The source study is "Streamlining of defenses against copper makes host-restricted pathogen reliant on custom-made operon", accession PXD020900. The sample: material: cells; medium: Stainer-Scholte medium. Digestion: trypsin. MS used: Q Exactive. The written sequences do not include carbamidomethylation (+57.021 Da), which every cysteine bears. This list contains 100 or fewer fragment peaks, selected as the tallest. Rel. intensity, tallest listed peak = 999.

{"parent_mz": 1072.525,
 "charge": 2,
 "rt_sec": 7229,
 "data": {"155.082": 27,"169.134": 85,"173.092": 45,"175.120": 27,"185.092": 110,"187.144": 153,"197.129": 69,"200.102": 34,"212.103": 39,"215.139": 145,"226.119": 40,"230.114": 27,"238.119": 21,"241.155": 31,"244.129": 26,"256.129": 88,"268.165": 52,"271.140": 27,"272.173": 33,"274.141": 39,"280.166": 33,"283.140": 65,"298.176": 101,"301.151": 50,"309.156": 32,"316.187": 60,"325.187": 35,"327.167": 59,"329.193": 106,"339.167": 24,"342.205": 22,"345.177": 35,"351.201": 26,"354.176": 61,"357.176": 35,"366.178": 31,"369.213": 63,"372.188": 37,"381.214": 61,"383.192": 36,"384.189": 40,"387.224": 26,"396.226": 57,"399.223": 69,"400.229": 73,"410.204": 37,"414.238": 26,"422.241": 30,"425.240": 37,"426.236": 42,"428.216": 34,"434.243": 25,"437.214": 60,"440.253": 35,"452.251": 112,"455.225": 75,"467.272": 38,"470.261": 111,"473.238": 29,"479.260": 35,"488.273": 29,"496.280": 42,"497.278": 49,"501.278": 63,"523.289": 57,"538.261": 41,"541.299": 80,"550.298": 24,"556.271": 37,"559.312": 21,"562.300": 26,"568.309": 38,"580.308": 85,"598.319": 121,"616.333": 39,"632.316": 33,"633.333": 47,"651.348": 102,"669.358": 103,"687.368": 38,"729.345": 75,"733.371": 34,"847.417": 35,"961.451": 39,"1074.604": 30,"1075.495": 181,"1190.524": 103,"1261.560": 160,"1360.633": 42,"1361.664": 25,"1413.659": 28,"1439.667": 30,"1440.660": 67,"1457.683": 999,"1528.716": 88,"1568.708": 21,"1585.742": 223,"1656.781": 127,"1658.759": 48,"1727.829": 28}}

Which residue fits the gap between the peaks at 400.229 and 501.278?
The gap amounts to 101.049; the matching residue is threonine (T) at residue mass 101.048.

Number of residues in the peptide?
Length: 22 residues.

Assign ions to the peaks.
175.120 [y1+], 272.173 [y2+], 329.193 [y3+], 400.229 [y4+], 501.278 [y5+], 632.316 [y6+], 733.371 [y7+], 847.417 [y8+], 961.451 [y9+], 1075.495 [y10+], 1190.524 [y11+], 1261.560 [y12+], 1360.633 [y13+], 1457.683 [y14+], 729.345 [y14++], 1528.716 [y15+], 1585.742 [y16+], 1656.781 [y17+], 1727.829 [y18+], 215.139 [b2+], 316.187 [b3+], 488.273 [b5+], 559.312 [b6+], 616.333 [b7+], 687.368 [b8+], 1439.667 [y14-H2O+], 1440.660 [y14-NH3+], 1568.708 [y16-NH3+], 197.129 [b2-H2O+], 298.176 [b3-H2O+], 399.223 [b4-H2O+], 470.261 [b5-H2O+], 541.299 [b6-H2O+], 598.319 [b7-H2O+], 669.358 [b8-H2O+], 187.144 [a2+], 155.082 [int(GP)], 173.092 [int(TA)], 200.102 [int(AAG)], 212.103 [int(TAG-H2O)], 226.119 [int(GAP)], 230.114 [int(TAG)], 244.129 [int(TAA)], 256.129 [int(TTA-H2O)], 268.165 [int(APV)], 271.140 [int(AAGA)], 274.141 [int(TTA)], 301.151 [int(TAAG)], 325.187 [int(GAPV)], 327.167 [int(TAGP)], 345.177 [int(TTAA)], 383.192 [int(PVAD)], 387.224 [int(LTTA)]

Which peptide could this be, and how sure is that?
{"TLTTAAGAPVADNNNTMTAGPR": "99%"}

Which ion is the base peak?
The signal at m/z 1457.683 corresponds to y14+, namely the last 14 residues (PVADNNNTMTAGPR), charge 1+.